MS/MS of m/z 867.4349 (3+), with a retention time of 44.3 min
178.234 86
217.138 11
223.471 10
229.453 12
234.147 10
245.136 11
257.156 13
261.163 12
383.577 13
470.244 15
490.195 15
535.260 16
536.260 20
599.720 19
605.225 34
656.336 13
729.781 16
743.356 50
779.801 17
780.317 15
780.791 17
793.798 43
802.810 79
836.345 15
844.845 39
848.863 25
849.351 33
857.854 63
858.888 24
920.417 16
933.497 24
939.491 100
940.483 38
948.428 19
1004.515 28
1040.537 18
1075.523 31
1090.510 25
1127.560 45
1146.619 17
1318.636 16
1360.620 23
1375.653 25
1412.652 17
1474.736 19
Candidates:
* IKPYNDDPFVGNLSTPVSTSSFSK [0.90]
PTMs: none
Elemental formula: C117H178N28O39
Mass error: +0.9 ppm
Share of listed intensity explained: 27%
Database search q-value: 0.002
Neutral mass: 2599.283 Da
Termini: one end was not made by the enzyme
Interpreted peaks: 234.147 [y2], 470.244 [y9^2], 490.195 [internal PYND], 605.225 [internal PYNDD], 656.336 [y6], 743.356 [y7], 939.491 [y9], 1040.537 [y10], 1090.510 [b9], 1127.560 [y11]

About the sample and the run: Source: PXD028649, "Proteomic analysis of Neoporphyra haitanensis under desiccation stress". organism=Pyropia haitanensis. Freeze-dried thalli lysed in SDT buffer, acetone-precipitated, trypsin-digested, desalted; peptides fractionated and analysed by nano-LC (Easy-nLC 1200, PepMap C18) MS/MS on an Orbitrap Fusion Lumos; label-free quantification. Sample details: material: thalli; treatment: desiccation to 5% relative water content. The digest was prepared with trypsin. MS/MS on Orbitrap Fusion Lumos, fragmentation by HCD.